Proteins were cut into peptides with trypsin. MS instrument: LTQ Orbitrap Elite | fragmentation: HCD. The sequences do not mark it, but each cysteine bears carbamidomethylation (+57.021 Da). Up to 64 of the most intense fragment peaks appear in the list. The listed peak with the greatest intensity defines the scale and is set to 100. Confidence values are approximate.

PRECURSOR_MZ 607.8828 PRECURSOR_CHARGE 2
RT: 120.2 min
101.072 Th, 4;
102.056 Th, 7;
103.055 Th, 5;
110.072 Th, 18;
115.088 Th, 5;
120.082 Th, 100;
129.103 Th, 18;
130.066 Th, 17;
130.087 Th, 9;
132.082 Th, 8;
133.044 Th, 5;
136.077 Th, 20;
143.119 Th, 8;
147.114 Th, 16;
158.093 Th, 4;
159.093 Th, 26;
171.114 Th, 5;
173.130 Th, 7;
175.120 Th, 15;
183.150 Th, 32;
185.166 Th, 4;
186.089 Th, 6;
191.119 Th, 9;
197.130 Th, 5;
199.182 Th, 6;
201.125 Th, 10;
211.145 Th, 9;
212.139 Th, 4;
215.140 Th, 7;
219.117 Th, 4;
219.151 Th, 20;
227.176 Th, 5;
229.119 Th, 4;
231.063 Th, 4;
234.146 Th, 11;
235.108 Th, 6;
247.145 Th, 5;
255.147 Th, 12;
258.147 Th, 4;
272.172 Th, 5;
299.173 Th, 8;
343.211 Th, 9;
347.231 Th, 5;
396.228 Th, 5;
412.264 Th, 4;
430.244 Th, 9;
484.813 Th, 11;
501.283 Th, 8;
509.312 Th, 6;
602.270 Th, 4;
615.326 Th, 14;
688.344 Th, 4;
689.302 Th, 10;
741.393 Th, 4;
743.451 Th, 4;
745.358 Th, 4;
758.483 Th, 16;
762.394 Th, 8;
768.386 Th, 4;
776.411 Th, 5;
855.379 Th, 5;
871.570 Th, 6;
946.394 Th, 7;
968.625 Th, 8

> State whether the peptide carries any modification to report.
No, there is none to report.

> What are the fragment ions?
imm(Q) 101.07
imm(F) 120.08
y1-H2O 129.10
y1-NH3 130.09
y1 147.11
a2 219.15
y2 234.15
b2 247.15
internal IGQ 299.17
y3 347.23
internal PIGQ 396.23
y9^2 484.81
internal PIGQL 509.31
y7 758.48
y8 871.57
y9 968.63

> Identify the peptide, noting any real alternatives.
FVPIGQLILSK
Match confidence: very strong